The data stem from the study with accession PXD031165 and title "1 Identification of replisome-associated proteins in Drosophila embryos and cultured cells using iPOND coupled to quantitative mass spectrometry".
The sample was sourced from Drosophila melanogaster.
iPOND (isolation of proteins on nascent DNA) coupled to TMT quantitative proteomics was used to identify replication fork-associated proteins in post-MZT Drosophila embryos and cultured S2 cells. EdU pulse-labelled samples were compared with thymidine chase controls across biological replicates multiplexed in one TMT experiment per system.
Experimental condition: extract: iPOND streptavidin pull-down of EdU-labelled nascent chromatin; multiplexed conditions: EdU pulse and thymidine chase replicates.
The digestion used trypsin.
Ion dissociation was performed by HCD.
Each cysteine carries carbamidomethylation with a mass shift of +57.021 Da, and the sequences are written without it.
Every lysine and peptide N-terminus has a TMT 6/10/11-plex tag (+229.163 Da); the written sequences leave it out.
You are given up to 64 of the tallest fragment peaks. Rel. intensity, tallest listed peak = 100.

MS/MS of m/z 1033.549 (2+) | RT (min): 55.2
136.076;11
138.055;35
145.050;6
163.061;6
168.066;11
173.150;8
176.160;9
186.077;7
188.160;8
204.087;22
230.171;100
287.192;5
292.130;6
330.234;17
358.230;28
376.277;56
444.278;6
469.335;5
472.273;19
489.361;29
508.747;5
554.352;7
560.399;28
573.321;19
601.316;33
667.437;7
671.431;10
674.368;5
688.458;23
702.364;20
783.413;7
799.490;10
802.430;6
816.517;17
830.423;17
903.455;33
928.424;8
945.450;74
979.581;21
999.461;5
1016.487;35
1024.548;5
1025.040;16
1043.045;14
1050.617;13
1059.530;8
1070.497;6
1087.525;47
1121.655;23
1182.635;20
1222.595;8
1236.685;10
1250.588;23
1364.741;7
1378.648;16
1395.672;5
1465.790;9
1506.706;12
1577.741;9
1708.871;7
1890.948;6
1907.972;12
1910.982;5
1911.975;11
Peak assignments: 376.277 = y1 +K | 489.361 = y2 +L | 560.399 = y3 +A | 688.458 = y4 +Q | 816.517 = y5 +Q | 979.581 = y6 +Y | 1050.617 = y7 +A | 1121.655 = y8 +A | 1236.685 = y9 +D | 1364.741 = y10 +Q | 1465.790 = y11 +T | 1708.871 = y13 +NE | 358.230 = b1 +Q | 472.273 = b2 +N | 601.316 = b3 +E | 702.364 = b4 +T | 830.423 = b5 +Q | 945.450 = b6 +D | 1016.487 = b7 +A | 1087.525 = b8 +A | 1250.588 = b9 +Y | 1378.648 = b10 +Q | 1506.706 = b11 +Q | 1577.741 = b12 +A | 671.431 = y4-NH3 | 799.490 = y5-NH3 | 928.424 = b6-NH3 | 999.461 = b7-NH3 | 1070.497 = b8-NH3 | 330.234 = a1 | 444.278 = a2 | 573.321 = a3 | 674.368 = a4 | 802.430 = a5 | 1059.530 = a8 | 1222.595 = a9 | 1024.548 = parent-H2O^2 | 1025.040 = parent-NH3^2 | 292.130 = int YQ | 136.076 = Imm-Y | 230.171 = cleaved tag
Assignment: QNETQDAAYQQALK
Estimated confidence: 99%
PTMs: only the fixed ones | Explained intensity: 76% | Bonds covered: 13 of 13 | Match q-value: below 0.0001 | Protein match: SD19268p (Dmel\CG8778, A1Z934) | Protein's organism: Drosophila melanogaster | Neutral mass: 2065.083 Da | Order taken from the database: none